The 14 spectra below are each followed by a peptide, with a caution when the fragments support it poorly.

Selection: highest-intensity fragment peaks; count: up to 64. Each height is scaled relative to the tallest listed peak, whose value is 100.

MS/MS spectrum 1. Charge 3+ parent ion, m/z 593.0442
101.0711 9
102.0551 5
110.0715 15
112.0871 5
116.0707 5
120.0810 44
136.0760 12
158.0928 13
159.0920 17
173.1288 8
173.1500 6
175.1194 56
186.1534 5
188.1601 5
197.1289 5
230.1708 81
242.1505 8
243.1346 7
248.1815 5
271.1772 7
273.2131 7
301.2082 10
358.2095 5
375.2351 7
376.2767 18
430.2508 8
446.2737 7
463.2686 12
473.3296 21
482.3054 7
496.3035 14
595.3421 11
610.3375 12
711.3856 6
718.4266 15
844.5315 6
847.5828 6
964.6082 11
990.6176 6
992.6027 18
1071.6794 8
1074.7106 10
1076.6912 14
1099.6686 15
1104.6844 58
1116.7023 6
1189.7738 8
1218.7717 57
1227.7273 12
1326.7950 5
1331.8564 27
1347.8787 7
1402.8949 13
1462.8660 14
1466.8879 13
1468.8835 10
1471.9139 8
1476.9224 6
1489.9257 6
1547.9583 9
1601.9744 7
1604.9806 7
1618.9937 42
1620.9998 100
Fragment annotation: 175.12 -> y1 +R, 375.24 -> y3 +SL, 446.27 -> y4 +A, 301.21 -> b1 +(tmt)-A, 430.25 -> b2 +E, 844.53 -> b4 +K(tmt)G, 496.30 -> b5^2 +F, 1104.68 -> b6 +L, 158.09 -> y1-17, 271.18 -> y2-17, 358.21 -> y3-17, 273.21 -> a1, 1076.69 -> a6, 102.06 -> E immonium, 112.09 -> R-17 immonium, 120.08 -> F immonium, 230.17 -> tag ion
Proposed peptide: (tmt)-AEK(tmt)GFLLLASLR via the M+1 peak (99%)
Protein match: Thrombospondin-1 (THBS1, P07996); Precursor neutral mass: 1776.111 Da (M+1 peak)

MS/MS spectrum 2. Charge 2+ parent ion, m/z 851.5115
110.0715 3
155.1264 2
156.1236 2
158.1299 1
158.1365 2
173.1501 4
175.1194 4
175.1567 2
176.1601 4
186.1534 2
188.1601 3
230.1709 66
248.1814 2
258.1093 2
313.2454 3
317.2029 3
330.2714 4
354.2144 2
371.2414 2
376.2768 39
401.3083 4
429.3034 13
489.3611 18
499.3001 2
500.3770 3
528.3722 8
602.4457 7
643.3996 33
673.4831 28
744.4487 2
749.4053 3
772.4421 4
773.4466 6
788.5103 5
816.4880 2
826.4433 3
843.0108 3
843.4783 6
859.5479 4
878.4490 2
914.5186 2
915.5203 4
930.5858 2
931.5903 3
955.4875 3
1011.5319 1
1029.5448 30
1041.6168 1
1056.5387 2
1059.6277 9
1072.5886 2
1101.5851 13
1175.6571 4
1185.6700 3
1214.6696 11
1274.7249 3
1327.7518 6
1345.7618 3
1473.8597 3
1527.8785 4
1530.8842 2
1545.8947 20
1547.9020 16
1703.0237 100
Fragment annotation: 376.28 -> y1 +K(tmt), 489.36 -> y2 +L, 602.45 -> y3 +L, 673.48 -> y4 +A, 788.51 -> y5 +D, 859.55 -> y6 +A, 930.59 -> y7 +A, 1059.63 -> y8 +E, 429.30 -> b2 +K(tmt)A, 528.37 -> b3 +V, 643.40 -> b4 +D, 772.44 -> b5 +E, 843.48 -> b6 +A, 914.52 -> b7 +A, 1029.54 -> b8 +D, 1041.62 -> y8-18, 1011.53 -> b8-18, 330.27 -> a1, 401.31 -> a2, 500.38 -> a3, 744.45 -> a5, 258.11 -> internal AAD, 230.17 -> tag ion
Proposed peptide: K(tmt)AVDEAADALLK(tmt) (80%); else (tmt)-KAVDEAADALLK(tmt) (15%)
Protein match: MICOS complex subunit MIC60 (IMMT, Q16891); Precursor neutral mass: 1701.008 Da

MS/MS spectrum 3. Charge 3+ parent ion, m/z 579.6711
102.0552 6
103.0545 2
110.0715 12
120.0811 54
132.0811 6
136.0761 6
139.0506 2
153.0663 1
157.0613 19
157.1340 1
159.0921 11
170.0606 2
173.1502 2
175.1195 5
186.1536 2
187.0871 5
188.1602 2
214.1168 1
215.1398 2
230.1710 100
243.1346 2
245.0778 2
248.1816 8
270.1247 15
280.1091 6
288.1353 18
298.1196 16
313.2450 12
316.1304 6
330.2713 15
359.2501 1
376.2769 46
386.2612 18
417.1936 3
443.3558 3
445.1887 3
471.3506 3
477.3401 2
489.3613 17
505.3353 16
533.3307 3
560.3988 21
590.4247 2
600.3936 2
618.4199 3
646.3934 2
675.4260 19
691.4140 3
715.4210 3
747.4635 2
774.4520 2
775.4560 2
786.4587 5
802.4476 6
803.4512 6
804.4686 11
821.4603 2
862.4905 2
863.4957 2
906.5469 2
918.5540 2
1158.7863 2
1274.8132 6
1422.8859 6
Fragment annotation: 376.28 -> y1 +K(tmt), 489.36 -> y2 +I, 560.40 -> y3 +A, 675.43 -> y4 +D, 804.47 -> y5 +E, 1274.81 -> y7 +K(tmt)I, 316.13 -> b2 +EW, 359.25 -> y1-17, 471.35 -> y2-18, 786.46 -> y5-18, 298.12 -> b2-18, 445.19 -> b3-18, 802.45 -> b4-18, 102.06 -> a1, 288.14 -> a2, 215.14 -> internal IE-28, 243.13 -> internal IE, 245.08 -> internal ED, 477.34 -> internal FK(tmt)-28, 505.34 -> internal FK(tmt), 600.39 -> internal K(tmt)IE, 618.42 -> internal FK(tmt)I, 691.41 -> internal WFK(tmt), 715.42 -> internal K(tmt)IED, 747.46 -> internal FK(tmt)IE, 120.08 -> F immonium, 159.09 -> W immonium, 230.17 -> tag ion, 803.45 -> b4-18 M+1
Proposed peptide: EWFK(tmt)IEDAIK(tmt) (99%)
Error: +0.0 ppm; Protein match: Diphosphoinositol polyphosphate phosphohydrolase 1 (NUDT3, O95989); Precursor neutral mass: 1735.991 Da

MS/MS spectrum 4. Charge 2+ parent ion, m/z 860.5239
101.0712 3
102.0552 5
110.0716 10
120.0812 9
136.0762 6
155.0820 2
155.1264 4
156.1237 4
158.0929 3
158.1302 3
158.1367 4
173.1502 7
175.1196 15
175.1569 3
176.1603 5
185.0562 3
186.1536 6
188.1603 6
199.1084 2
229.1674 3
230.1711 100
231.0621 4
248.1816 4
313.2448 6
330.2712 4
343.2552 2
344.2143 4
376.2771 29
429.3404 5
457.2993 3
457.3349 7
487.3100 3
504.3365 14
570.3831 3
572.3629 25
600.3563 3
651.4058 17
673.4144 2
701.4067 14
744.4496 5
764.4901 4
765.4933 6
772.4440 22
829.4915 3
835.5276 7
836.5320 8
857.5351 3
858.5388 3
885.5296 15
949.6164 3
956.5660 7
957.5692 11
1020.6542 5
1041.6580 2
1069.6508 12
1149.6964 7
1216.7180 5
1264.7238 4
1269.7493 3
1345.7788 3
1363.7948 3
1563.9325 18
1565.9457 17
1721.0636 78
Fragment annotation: 376.28 -> y1 +K(tmt), 504.34 -> y2 +Q, 651.41 -> y3 +F, 764.49 -> y4 +L, 835.53 -> y5 +A, 457.33 -> b2 +K(tmt)V, 572.36 -> b3 +D, 701.41 -> b4 +E, 772.44 -> b5 +A, 885.53 -> b6 +I, 956.57 -> b7 +A, 1069.65 -> b8 +L, 1216.72 -> b9 +F, 487.31 -> y2-17, 330.27 -> a1, 429.34 -> a2, 673.41 -> a4, 744.45 -> a5, 857.54 -> a6, 1041.66 -> a8, 101.07 -> Q immonium, 102.06 -> E immonium, 120.08 -> F immonium, 230.17 -> tag ion, 858.54 -> a6 M+1
Proposed peptide: K(tmt)VDEAIALFQK(tmt) (95%); else (tmt)-KVDEAIALFQK(tmt) (5%)
Error: -0.2 ppm; Protein match: Valine--tRNA ligase (VARS1, P26640); Precursor neutral mass: 1719.033 Da

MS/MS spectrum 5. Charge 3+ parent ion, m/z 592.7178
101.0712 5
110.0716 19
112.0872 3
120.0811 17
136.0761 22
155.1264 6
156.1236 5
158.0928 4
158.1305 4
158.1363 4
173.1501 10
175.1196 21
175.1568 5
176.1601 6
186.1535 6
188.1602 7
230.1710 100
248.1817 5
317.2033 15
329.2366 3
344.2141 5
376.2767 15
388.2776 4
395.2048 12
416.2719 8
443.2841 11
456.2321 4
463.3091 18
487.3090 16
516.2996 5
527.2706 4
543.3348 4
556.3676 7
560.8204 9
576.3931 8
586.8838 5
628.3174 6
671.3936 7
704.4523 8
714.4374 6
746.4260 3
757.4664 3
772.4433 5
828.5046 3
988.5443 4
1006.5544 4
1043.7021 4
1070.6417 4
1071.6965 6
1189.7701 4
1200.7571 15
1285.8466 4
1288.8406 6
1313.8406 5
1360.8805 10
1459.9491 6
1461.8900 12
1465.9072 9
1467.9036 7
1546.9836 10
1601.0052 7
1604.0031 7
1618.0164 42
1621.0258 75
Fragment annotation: 376.28 -> y1 +K(tmt), 463.31 -> y2 +S, 576.39 -> y3 +I, 704.45 -> y4 +Q, 1189.77 -> y6 +QK(tmt), 1288.84 -> y7 +V, 317.20 -> b1 +(tmt)-S, 416.27 -> b2 +V, 487.31 -> b3 +A, 714.44 -> b5 +VQ, 1071.70 -> b6 +K(tmt), 344.21 -> y4-17^2, 1043.70 -> y5-18, 388.28 -> a2, 101.07 -> Q immonium, 230.17 -> tag ion
Proposed peptide: (tmt)-SVAVQK(tmt)QISK(tmt) via the M+1 peak (99%)
Protein match: Superkiller complex protein 3 (SKIC3, Q6PGP7); Precursor neutral mass: 1775.132 Da (M+1 peak)

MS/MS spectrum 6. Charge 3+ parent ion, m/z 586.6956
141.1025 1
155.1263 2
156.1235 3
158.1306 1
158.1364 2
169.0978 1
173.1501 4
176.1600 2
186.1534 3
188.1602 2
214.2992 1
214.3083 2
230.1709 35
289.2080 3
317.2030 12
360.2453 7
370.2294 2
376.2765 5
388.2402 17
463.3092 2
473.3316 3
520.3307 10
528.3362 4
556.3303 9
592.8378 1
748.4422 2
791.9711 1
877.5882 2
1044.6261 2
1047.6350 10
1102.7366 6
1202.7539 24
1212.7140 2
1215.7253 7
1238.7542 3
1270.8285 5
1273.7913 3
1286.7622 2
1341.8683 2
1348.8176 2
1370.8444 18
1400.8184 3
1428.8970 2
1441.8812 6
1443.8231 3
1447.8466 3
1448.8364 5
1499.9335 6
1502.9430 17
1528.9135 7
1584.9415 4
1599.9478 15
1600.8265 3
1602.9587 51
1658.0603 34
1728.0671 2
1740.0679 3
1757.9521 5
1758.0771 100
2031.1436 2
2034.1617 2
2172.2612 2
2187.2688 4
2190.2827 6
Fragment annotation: 376.28 -> y1 +K(tmt), 463.31 -> y2 +S, 520.33 -> y3 +G, 748.44 -> y4 +K(succ), 1202.75 -> y6 +PK(tmt), 1273.79 -> y7 +A, 1370.84 -> y8 +P, 1441.88 -> y9 +A, 317.20 -> b1 +(tmt)-S, 388.24 -> b2 +A, 556.33 -> b4 +PA, 1238.75 -> b7 +PK(tmt)K(succ), 370.23 -> b2-18, 289.21 -> a1, 360.25 -> a2, 528.34 -> a4, 1758.08 -> parent, 230.17 -> tag ion
Proposed peptide: (tmt)-SAPAPK(tmt)K(succ)GSK(tmt) (90%)
Error: -0.3 ppm; Precursor neutral mass: 1757.065 Da

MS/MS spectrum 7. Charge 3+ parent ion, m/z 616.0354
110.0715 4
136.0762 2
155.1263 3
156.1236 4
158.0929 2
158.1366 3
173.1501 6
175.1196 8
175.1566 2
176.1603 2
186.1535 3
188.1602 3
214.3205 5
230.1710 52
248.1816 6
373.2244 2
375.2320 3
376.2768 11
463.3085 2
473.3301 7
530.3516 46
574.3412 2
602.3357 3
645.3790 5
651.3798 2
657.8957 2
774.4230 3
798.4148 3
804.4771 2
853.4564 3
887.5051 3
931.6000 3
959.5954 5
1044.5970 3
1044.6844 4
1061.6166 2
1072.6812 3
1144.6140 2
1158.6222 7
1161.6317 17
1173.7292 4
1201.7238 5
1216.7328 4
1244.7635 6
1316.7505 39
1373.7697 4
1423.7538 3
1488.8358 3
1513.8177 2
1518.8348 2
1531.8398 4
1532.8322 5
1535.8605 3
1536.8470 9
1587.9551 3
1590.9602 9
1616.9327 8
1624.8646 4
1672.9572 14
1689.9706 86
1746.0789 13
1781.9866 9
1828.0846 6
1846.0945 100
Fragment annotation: 376.28 -> y1 +K(tmt), 473.33 -> y2 +P, 530.35 -> y3 +G, 645.38 -> y4 +D, 774.42 -> y5 +E, 887.51 -> y6 +L, 1244.76 -> y7 +K(tmt), 602.34 -> b3 +(tmt)-SGK(succ), 959.60 -> b4 +K(tmt), 1072.68 -> b5 +L, 1201.72 -> b6 +E, 1316.75 -> b7 +D, 1373.77 -> b8 +G, 574.34 -> a3, 931.60 -> a4, 1044.68 -> a5, 1173.73 -> a6, 1846.09 -> parent, 230.17 -> tag ion
Proposed peptide: (tmt)-SGK(succ)K(tmt)LEDGPK(tmt) (85%); else something unlisted (15%)
Error: +1.5 ppm; Precursor neutral mass: 1845.084 Da

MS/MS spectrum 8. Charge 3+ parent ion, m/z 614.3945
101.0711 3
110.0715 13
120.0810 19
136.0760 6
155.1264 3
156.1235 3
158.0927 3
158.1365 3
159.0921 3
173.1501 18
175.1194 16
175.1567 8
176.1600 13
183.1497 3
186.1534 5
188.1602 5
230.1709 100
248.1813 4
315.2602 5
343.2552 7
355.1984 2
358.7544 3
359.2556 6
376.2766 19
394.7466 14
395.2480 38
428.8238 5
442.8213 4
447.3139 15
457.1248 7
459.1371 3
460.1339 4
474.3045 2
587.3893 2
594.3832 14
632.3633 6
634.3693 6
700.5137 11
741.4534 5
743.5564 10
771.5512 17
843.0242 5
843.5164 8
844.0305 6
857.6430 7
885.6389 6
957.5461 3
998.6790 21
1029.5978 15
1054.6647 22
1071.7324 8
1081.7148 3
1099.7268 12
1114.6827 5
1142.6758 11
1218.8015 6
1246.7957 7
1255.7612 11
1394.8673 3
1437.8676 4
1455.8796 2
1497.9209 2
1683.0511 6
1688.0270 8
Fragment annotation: 376.28 -> y1 +K(tmt), 447.31 -> y2 +A, 594.38 -> y3 +F, 741.45 -> y4 +F, 1497.92 -> y9, 343.26 -> b1 +(tmt)-I, 700.51 -> b2 +K(tmt), 771.55 -> b3 +A, 442.82 -> b4^2 +I, 998.68 -> b5 +N, 1099.73 -> b6 +T, 1246.80 -> b7 +F, 1081.71 -> b6-18, 315.26 -> a1, 743.56 -> a3, 1071.73 -> a6, 1218.80 -> a7, 120.08 -> F immonium, 230.17 -> tag ion
Proposed peptide: (tmt)-IK(tmt)AINTFFAK(tmt) via the M+1 peak (99%)
Protein match: La-related protein 4 (LARP4, Q71RC2); Precursor neutral mass: 1840.162 Da (M+1 peak)

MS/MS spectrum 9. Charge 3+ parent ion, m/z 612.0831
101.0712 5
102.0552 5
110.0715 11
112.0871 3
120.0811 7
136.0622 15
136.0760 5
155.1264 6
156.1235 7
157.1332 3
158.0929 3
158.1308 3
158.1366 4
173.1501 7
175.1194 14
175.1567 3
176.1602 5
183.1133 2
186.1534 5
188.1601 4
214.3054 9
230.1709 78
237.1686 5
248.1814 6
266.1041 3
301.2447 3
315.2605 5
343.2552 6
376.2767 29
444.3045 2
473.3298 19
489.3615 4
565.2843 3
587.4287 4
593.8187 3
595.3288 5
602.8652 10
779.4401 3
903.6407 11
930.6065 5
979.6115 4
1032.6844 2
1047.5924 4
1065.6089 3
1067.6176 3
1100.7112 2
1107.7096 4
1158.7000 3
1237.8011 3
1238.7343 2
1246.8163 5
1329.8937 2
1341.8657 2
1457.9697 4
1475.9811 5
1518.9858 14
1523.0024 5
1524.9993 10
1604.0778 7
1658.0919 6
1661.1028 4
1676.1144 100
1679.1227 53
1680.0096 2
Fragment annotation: 376.28 -> y1 +K(tmt), 903.64 -> y4 +GLK(tmt), 1032.68 -> y5 +E, 1246.82 -> y7 +TI, 587.43 -> b1 +(tmt)-K(tmt), 930.61 -> b4 +TIE, 1100.71 -> b6 +GL, 1457.97 -> b7 +K(tmt), 102.06 -> E immonium, 230.17 -> tag ion
Proposed peptide: (tmt)-K(tmt)TIEGLK(tmt)K(tmt) via the M+1 peak (75%); else something unlisted (25%)
Precursor neutral mass: 1833.227 Da (M+1 peak)

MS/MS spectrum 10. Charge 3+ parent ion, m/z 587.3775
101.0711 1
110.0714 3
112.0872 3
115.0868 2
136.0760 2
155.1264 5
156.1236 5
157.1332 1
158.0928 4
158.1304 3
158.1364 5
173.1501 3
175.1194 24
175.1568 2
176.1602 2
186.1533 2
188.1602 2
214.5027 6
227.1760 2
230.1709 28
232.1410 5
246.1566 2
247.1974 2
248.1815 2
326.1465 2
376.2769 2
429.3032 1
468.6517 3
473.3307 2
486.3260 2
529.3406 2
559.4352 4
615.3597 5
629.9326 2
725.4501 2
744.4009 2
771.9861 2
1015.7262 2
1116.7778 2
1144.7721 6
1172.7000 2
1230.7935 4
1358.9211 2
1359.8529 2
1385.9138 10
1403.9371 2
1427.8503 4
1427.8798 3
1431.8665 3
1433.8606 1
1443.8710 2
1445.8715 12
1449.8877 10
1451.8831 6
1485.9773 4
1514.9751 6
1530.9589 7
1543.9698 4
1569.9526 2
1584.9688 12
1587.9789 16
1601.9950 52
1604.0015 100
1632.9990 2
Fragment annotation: 175.12 -> y1 +R, 246.16 -> y2 +A, 615.36 -> y5 +LQQ, 744.40 -> y6 +E, 1172.70 -> y8 +AK(tmt), 1015.73 -> b3 +(tmt)-K(tmt)AK(tmt), 1144.77 -> b4 +E, 1385.91 -> b6 +LQ, 158.09 -> y1-17, 559.44 -> a1, 1116.78 -> a4, 101.07 -> Q immonium, 112.09 -> R-17 immonium, 230.17 -> tag ion
Proposed peptide: (tmt)-K(tmt)AK(tmt)ELQQAR via the M+1 peak (90%)
Protein match: Coatomer subunit delta (ARCN1, P48444); Precursor neutral mass: 1759.111 Da (M+1 peak)

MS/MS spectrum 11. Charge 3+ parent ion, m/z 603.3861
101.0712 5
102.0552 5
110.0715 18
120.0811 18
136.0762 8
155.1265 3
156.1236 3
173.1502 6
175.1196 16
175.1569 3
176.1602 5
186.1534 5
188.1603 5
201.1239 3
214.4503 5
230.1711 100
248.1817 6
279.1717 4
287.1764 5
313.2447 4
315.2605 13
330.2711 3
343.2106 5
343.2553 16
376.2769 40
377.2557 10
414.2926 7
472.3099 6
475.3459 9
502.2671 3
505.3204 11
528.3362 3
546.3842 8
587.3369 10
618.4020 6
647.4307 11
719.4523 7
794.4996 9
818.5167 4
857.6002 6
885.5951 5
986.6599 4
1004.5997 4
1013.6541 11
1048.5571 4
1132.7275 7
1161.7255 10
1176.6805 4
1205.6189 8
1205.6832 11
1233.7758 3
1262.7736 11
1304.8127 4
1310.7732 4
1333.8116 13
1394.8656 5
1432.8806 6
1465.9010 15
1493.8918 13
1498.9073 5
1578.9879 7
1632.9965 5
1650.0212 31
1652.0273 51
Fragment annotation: 376.28 -> y1 +K(tmt), 475.35 -> y2 +V, 546.38 -> y3 +A, 647.43 -> y4 +T, 794.50 -> y5 +F, 343.26 -> b1 +(tmt)-I, 414.29 -> b2 +A, 528.34 -> b3 +N, 885.60 -> b4 +K(tmt), 1013.65 -> b5 +Q, 315.26 -> a1, 857.60 -> a4, 101.07 -> Q immonium, 120.08 -> F immonium, 230.17 -> tag ion
Proposed peptide: (tmt)-IANK(tmt)QFTAVK(tmt) via the M+1 peak (99%)
Protein match: Replication protein A 70 kDa DNA-binding subunit (RPA1, P27694); Precursor neutral mass: 1807.136 Da (M+1 peak)

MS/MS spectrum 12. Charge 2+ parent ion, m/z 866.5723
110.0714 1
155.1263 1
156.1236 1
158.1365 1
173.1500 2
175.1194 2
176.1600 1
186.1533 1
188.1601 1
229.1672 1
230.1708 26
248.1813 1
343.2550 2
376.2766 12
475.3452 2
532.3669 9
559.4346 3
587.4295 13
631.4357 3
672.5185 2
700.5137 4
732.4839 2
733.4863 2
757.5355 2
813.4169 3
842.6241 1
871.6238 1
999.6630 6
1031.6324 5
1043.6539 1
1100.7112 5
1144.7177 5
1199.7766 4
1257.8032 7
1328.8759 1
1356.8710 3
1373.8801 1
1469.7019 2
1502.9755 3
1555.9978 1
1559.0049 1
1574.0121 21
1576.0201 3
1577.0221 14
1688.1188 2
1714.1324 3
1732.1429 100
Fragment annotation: 376.28 -> y1 +K(tmt), 475.35 -> y2 +V, 532.37 -> y3 +G, 631.44 -> y4 +V, 732.48 -> y5 +T, 1031.63 -> y8 +GLE, 1144.72 -> y9 +I, 587.43 -> b1 +(tmt)-K(tmt), 700.51 -> b2 +I, 757.54 -> b3 +G, 999.66 -> b5 +LE, 1100.71 -> b6 +T, 1199.78 -> b7 +V, 559.43 -> a1, 672.52 -> a2, 230.17 -> tag ion, 733.49 -> y5 M+1
Proposed peptide: (tmt)-K(tmt)IGLETVGVK(tmt) via the M+1 peak (99%)
Protein match: Thioredoxin reductase 1, cytoplasmic (TXNRD1, Q16881); Precursor neutral mass: 1731.130 Da (M+1 peak)

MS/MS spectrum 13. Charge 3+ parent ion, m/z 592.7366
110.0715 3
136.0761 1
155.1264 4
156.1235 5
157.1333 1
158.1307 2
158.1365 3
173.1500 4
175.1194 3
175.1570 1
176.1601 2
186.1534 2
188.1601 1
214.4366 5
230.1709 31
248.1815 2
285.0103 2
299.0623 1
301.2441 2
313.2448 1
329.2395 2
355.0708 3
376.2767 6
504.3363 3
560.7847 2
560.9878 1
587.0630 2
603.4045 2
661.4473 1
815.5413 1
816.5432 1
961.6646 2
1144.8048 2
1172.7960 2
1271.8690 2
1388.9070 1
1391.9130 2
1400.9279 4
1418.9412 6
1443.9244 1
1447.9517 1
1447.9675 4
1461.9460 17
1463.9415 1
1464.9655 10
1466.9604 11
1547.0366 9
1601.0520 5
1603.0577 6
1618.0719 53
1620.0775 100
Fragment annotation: 376.28 -> y1 +K(tmt), 504.34 -> y2 +Q, 603.40 -> y3 +V, 329.24 -> b1 +(tmt)-V, 815.54 -> b3 +K(tmt)E, 1172.80 -> b4 +K(tmt), 1271.87 -> b5 +V, 301.24 -> a1, 1144.80 -> a4, 230.17 -> tag ion, 816.54 -> b3 M+1
Proposed peptide: (tmt)-VK(tmt)EK(tmt)VQK(tmt) via the M+1 peak (80%); else something unlisted (20%)
Precursor neutral mass: 1775.188 Da (M+1 peak)

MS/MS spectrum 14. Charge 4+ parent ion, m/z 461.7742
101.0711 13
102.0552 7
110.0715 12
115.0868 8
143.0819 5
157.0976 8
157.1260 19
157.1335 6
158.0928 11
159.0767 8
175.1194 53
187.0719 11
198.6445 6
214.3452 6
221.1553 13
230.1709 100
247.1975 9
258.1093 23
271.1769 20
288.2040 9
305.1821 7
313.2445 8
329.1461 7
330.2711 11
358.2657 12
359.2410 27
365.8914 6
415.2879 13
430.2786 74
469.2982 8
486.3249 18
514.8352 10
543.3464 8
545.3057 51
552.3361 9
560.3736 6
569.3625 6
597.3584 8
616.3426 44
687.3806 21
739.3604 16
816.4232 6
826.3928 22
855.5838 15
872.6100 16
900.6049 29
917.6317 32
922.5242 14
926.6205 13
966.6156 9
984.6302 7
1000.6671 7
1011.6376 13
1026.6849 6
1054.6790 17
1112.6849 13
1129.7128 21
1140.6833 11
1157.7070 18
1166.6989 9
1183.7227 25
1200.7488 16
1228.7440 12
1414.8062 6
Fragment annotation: 175.12 -> y1 +R, 288.20 -> y2 +L, 359.24 -> y3 +A, 430.28 -> y4 +A, 545.31 -> y5 +D, 616.34 -> y6 +A, 687.38 -> y7 +A, 816.42 -> y8 +E, 486.32 -> b2 +K(tmt)Q, 543.35 -> b3 +G, 900.60 -> b4 +K(tmt), 514.84 -> b5^2 +Q, 1157.71 -> b6 +E, 1228.74 -> b7 +A, 1414.81 -> b9 +AD, 158.09 -> y1-17, 271.18 -> y2-17, 469.30 -> b2-17, 1011.64 -> b5-17, 1140.68 -> b6-17, 330.27 -> a1, 872.61 -> a4, 1129.71 -> a6, 1200.75 -> a7, 115.09 -> internal AA-28, 143.08 -> internal AA, 159.08 -> internal AD-28, 187.07 -> internal AD, 258.11 -> internal QE, 329.15 -> internal QEA, 415.29 -> internal GK(tmt), 101.07 -> Q immonium, 102.06 -> E immonium, 230.17 -> tag ion
Proposed peptide: K(tmt)QGK(tmt)QEAADAALR (50%); else (tmt)-KQGK(tmt)QEAADAALR (50%)
Protein match: Double-stranded RNA-specific adenosine deaminase (ADAR, P55265); Precursor neutral mass: 1843.068 Da

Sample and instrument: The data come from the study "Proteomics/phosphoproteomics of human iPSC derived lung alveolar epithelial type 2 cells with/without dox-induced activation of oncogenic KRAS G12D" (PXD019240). Sample from Homo sapiens. The protease here was trypsin. Instrument = Q Exactive HF-X. Charge deconvolution was applied to those fragments whose charge was readable.